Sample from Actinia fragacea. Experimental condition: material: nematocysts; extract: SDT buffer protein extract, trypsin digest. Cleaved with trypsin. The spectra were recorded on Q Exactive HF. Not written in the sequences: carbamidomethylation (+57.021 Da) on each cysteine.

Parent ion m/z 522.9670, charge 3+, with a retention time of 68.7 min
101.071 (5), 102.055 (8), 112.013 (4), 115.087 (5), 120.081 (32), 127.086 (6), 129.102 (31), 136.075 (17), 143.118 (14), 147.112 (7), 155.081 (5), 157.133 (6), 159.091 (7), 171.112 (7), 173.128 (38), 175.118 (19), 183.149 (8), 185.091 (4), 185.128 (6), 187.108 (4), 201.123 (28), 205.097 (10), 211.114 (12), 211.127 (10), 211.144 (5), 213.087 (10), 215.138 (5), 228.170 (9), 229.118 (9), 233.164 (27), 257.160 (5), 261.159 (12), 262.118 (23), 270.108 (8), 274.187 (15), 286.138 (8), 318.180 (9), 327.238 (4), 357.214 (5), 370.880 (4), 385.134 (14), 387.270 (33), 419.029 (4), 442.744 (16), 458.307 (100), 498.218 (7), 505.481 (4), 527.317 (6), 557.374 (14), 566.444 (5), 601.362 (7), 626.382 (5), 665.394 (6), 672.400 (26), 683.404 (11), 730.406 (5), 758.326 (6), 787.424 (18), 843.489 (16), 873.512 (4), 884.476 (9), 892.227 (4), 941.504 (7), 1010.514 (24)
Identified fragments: 175.118 [y1 +R] | 274.187 [y2 +V] | 387.270 [y3 +I] | 458.307 [y4 +A] | 557.374 [y5 +V] | 672.400 [y6 +D] | 787.424 [y7 +D] | 884.476 [y8 +P] | 442.744 [y8^2] | 941.504 [y9 +G] | 228.170 [b2 +VK] | 327.238 [b3 +V] | 626.382 [b6 +EGL] | 683.404 [b7 +G] | 1010.514 [b10 +PDD] | 211.144 [b2-NH3] | 665.394 [b7-H2O] | 127.086 [int GP-CO] | 143.118 [int GL-CO] | 155.081 [int GP] | 157.133 [int AI-CO] | 171.112 [int GL] | 185.091 [int PD-CO] | 185.128 [int AI] | 201.123 [int VE-CO] | 213.087 [int PD] | 229.118 [int VE] | 270.108 [int GPD] | 286.138 [int VEG] | 357.214 [int KVE] | 385.134 [int GPDD] | 498.218 [int PDDVA] | 102.055 [imm(E)]
Match: VKVEGLGPDDVAIVR (prob. 99%)
Modified residues: none | Chemical formula: C69H119N19O22 | Precursor error: +0.9 ppm | Intensity explained: 58% | Bond coverage: 11 of 14 | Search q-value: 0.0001 | Stretches of unproven order: V1-K2, E4-L6